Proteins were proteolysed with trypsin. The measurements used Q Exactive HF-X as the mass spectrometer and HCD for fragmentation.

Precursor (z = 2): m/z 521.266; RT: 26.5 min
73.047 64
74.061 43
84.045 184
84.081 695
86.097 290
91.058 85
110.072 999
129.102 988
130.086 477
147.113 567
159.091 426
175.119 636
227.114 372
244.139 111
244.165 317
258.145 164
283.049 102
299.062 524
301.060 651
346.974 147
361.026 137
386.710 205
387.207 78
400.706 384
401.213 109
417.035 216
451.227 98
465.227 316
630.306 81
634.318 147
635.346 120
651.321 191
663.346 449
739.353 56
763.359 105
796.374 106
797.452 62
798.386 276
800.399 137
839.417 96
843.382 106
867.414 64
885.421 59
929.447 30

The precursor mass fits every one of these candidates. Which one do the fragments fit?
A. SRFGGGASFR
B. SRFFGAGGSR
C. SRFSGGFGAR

C, that is, SRFSGGFGAR. b and y ions matched: 5 for A, 5 for B and 7 for C.

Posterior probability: 99%
Identified fragments: 175.119 (y1+) | 227.114 (b2-NH3+) | 244.139 (b2+) | 651.321 (y7+) | 739.353 (b7+) | 796.374 (b8+) | 798.386 (y8+) | 839.417 (a9+) | 867.414 (b9+)